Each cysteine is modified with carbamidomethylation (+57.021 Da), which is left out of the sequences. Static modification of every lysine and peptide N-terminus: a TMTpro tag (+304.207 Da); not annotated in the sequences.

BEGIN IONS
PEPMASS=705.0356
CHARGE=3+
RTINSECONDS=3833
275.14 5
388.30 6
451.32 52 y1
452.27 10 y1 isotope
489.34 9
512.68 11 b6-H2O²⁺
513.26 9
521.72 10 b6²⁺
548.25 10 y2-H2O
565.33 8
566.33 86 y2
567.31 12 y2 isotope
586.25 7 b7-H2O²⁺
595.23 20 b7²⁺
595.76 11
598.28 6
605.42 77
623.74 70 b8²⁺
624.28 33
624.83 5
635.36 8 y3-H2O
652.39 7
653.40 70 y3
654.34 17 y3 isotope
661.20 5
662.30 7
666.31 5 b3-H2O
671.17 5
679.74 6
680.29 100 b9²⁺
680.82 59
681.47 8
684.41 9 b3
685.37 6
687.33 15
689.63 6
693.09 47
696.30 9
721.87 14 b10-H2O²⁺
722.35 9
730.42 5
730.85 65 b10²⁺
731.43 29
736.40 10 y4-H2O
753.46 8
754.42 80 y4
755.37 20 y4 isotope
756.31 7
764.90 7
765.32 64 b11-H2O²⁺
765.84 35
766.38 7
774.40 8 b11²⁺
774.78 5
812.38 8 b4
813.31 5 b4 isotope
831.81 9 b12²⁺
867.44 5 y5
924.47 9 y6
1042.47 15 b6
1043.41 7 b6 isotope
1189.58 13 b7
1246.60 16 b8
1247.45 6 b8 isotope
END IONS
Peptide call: YSEQTEFGITSDK
Probability: 99%
Runners-up: -
Elemental formula: C81[13C]14H147N17[15N]4O32
Theoretical neutral mass: 2112.0872 Da
Matched intensity: 65%
From protein: Inhibitor of nuclear factor kappa-B kinase subunit beta (IKBKB, O14920)
Location: 497-509
Protein's organism: Homo sapiens
Neutral mass: 2112.085 Da
Residues whose order the peaks leave open: Y1-E3, T5-E6

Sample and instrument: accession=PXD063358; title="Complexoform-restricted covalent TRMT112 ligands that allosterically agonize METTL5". Species sampled: Homo sapiens. The sample: strain: Ramos; material: cells; extract: streptavidin enrichment of probe-labelled proteins (protein-directed ABPP); method: TMT multiplex, MS3, Orbitrap; multiplexed conditions: DMSO or competitors FWG-1A, FWG-1B, FWG-2A, FWG-2B (50 µM, 3 h) followed by alkyne probes FWG-3A, FWG-3B, FWG-4A, FWG-4B (10 µM, 1 h); fraction: 06. Enzymatic digestion was performed using trypsin. Spectra were acquired by CID fragmentation. Low-resolution MS/MS; allow 0.5 m/z on fragment masses.